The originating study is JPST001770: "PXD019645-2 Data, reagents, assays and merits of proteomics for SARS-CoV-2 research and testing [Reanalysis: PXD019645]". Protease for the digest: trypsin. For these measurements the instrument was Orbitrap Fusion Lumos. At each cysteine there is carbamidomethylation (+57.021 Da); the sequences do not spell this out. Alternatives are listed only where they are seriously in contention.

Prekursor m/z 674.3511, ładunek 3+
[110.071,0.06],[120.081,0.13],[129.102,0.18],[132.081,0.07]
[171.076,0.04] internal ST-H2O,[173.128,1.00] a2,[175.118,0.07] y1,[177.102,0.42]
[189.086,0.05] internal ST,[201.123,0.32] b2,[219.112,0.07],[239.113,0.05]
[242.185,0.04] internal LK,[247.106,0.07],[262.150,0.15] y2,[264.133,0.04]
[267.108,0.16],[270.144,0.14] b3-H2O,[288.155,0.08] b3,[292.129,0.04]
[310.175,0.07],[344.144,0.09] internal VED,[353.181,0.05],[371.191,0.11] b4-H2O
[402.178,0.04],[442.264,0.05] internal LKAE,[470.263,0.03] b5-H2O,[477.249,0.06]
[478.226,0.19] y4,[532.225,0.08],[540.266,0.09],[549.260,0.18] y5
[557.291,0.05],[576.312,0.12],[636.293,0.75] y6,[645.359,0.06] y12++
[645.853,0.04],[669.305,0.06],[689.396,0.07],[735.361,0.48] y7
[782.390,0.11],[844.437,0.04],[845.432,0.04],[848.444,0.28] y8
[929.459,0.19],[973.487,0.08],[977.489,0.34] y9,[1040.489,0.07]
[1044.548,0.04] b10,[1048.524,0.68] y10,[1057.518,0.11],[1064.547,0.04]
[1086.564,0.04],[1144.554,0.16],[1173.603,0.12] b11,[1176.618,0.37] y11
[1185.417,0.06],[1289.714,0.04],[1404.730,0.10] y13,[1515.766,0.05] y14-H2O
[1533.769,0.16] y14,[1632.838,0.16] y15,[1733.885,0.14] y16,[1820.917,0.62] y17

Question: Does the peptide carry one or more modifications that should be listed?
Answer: No reportable modification.

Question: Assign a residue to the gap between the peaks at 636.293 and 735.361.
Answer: Spacing 99.068 -> valine (V), residue mass 99.068.

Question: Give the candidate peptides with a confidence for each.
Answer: SLSTVEDLKAEIVSASESR, probability 0.99

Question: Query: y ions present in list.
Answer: y1, y2, y4, y5, y6, y7, y8, y9, y10, y11, y12, y13, y14, y15, y16 and y17.

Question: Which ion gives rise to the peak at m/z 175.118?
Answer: The ion y1 gives the peak at m/z 175.118; it corresponds to the last residue (R), charge 1+.